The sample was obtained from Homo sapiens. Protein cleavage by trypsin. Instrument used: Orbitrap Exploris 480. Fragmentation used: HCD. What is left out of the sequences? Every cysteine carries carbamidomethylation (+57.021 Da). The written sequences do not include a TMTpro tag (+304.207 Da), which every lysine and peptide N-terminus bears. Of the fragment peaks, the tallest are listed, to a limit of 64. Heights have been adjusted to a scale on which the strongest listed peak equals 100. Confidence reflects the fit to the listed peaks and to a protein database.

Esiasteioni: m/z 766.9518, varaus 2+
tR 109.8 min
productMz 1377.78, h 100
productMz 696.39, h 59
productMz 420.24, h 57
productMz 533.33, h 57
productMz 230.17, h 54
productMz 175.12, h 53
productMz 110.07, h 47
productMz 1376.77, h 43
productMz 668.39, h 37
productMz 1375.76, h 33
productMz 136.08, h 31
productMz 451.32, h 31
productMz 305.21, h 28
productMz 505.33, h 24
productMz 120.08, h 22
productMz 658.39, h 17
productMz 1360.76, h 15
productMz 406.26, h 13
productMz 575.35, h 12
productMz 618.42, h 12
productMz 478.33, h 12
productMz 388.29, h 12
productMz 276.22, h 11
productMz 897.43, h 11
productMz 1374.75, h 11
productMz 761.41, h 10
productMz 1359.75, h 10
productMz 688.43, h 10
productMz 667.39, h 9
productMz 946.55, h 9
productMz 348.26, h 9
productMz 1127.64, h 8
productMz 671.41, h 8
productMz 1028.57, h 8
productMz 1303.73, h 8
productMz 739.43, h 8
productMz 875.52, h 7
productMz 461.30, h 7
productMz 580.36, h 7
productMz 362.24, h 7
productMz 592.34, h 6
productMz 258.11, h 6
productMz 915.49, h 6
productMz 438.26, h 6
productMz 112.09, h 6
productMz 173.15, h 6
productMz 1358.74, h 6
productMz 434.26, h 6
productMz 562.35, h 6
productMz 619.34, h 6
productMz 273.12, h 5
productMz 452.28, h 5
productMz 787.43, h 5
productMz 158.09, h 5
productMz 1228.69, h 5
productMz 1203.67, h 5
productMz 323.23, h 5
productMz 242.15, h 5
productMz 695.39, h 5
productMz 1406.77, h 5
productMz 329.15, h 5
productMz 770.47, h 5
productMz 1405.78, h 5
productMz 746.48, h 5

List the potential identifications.
TVIQEALALDR, probability 99%

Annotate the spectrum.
{"112.09": "imm R-NH3", "158.09": "y1-NH3", "175.12": "y1", "273.12": "y2-NH3", "305.21": "cleaved tag", "406.26": "b1", "505.33": "b2", "618.42": "b3", "658.39": "y6", "787.43": "y7", "875.52": "b5", "915.49": "y8", "946.55": "b6", "1028.57": "y9", "1127.64": "y10"}

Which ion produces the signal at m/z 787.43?
Peak m/z 787.43 -> y7: the last 7 residues (EALALDR), charge 1+.